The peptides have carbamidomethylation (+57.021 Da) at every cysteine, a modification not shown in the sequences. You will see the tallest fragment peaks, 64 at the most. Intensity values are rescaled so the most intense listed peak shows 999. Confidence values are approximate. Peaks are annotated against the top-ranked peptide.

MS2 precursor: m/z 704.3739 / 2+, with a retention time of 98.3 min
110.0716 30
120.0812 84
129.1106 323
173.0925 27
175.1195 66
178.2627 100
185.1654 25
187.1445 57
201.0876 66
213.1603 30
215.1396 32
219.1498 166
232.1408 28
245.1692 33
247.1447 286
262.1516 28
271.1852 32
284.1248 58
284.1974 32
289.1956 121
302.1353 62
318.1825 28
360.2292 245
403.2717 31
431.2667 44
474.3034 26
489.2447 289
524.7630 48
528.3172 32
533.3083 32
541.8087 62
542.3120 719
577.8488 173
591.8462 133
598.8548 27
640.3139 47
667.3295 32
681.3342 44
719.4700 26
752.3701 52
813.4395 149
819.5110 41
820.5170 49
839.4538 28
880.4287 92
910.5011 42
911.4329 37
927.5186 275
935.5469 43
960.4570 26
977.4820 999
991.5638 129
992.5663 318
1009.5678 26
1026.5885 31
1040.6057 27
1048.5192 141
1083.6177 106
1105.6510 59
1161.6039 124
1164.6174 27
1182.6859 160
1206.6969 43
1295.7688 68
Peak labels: 175.1195 [y1]; 681.3342 [y6]; 752.3701 [y7]; 880.4287 [y9]; 977.4820 [y10]; 489.2447 [y10^2+]; 1048.5192 [y11]; 524.7630 [y11^2+]; 1161.6039 [y12]; 247.1447 [b2]; 360.2292 [b3]; 431.2667 [b4]; 528.3172 [b5]; 960.4570 [y10-NH3]; 219.1498 [a2]; 403.2717 [a4]; 185.1654 [internal-VL-CO]; 213.1603 [internal-VL]; 284.1974 [internal-VLA]; 120.0812 [F immonium]
Best candidate: FVLAPGAASQGAYR [0.99]
Calculated mass: 1406.7306 Da
Precursor error: +1.8 ppm
Explained intensity: 42%
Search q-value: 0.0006
Protein: Probable transcriptional regulator protein, MerR family (RHE_CH00094, Q2KE16)
Residues: 195-208
Protein's organism: Rhizobium etli

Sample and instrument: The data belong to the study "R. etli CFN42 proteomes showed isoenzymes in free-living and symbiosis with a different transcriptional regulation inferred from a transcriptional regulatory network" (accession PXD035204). Sample source (organism): Rhizobium etli CFN 42. Recorded for this sample: strain: CFN42; material: free-living cells; setting: free-living culture; time: 6 h growth; medium: minimal medium with ammonium chloride and succinate. Proteins were cut into peptides with trypsin. Spectra were acquired by HCD fragmentation; the instrument was LTQ.